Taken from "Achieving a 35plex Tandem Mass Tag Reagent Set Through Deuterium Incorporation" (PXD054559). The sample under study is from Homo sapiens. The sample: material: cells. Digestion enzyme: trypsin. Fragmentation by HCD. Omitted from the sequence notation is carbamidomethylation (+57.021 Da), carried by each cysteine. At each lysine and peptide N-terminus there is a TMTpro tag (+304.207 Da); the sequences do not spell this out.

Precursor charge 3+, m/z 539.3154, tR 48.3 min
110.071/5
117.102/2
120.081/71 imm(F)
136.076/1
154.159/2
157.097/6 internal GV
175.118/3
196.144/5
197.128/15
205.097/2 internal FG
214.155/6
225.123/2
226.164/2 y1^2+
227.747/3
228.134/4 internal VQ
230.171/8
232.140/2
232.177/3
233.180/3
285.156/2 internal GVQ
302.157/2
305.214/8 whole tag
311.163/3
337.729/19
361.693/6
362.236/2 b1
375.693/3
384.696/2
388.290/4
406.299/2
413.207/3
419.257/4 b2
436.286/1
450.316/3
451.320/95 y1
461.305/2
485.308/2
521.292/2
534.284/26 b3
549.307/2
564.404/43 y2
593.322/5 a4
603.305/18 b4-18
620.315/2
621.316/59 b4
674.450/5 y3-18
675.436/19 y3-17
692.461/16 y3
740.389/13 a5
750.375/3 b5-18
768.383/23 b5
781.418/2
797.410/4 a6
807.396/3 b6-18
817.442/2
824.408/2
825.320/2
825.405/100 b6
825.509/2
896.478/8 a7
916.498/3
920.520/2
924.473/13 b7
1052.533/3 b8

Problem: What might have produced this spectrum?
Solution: GGDSFGVQIK, 99%

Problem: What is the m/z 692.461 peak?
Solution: At m/z 692.461: y3, corresponding to the last 3 residues (QIK), charge 1+.